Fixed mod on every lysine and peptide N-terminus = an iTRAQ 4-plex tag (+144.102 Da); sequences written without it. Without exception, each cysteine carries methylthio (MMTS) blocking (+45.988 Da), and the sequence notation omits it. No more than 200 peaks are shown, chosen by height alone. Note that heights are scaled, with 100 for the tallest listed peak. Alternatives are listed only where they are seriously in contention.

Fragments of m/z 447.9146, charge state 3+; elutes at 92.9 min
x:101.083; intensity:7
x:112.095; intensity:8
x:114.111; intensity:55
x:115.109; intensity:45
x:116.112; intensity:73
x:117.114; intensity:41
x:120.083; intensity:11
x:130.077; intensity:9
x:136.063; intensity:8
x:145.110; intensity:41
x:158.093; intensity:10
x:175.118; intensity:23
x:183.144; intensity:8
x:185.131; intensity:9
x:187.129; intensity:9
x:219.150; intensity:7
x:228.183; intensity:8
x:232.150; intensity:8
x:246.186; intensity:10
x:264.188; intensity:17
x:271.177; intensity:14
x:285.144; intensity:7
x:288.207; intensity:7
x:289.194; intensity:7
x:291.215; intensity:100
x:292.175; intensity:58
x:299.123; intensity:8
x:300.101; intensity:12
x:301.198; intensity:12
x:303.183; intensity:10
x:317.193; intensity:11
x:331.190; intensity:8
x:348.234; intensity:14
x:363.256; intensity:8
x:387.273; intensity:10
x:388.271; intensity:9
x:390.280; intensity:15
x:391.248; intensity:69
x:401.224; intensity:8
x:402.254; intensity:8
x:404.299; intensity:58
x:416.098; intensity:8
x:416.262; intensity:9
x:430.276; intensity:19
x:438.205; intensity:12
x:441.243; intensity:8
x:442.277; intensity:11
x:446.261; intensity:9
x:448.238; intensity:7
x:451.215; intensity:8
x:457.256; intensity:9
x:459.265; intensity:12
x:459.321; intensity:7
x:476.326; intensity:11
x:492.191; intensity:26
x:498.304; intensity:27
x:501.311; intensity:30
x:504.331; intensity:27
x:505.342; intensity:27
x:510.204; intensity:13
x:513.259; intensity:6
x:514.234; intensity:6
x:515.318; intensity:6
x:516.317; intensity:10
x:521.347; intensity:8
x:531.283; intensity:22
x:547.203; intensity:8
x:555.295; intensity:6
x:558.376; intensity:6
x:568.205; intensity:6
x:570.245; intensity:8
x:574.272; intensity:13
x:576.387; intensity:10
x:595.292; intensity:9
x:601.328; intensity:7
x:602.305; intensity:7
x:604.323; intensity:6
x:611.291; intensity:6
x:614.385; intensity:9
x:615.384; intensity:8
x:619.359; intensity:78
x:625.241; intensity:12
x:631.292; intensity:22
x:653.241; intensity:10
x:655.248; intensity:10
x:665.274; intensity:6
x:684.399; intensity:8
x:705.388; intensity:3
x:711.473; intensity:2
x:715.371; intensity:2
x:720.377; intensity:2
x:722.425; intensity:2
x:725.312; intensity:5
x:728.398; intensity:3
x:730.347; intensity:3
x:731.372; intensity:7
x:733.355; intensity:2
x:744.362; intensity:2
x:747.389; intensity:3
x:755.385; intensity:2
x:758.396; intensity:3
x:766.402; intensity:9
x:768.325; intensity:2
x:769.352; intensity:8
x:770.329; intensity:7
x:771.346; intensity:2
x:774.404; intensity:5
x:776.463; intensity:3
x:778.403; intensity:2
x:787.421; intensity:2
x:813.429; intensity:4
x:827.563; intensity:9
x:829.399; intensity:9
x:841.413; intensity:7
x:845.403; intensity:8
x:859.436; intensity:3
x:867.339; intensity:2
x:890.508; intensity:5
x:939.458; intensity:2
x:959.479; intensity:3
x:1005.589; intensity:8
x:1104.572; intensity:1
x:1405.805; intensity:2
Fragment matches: 114.111 -> tag reporter | 115.109 -> tag reporter | 116.112 -> tag reporter | 117.114 -> tag reporter | 145.110 -> tag ion | 158.093 -> y1-NH3+ | 175.118 -> y1+ | 317.193 -> y3+ | 331.190 -> b1+ | 430.276 -> y4+ | 501.311 -> y5+ | 574.272 -> b3+ | 631.292 -> b4+
Match: WQDGPLAIAAR
Assignment confidence: high
Next best: none
Mods: only the fixed ones
Monoisotopic mass: 1340.7323 Da
Mass error: -7.7 ppm
Bonds covered: 7 of 10
Neutral mass: 1340.722 Da
Stretches of unproven order: Q2-D3, P5-L6

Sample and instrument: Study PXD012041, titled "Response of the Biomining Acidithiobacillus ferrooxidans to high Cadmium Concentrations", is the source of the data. The sample derives from Acidithiobacillus ferrooxidans ATCC 53993. Sample conditions: strain: ATCC 53993; material: cells; itraq mix: control (114), adapted to 100 mM CdSO4 (115), 60 min shock in 75 mM CdSO4 (116). Proteolysis: trypsin. The instrument used was TripleTOF 5600.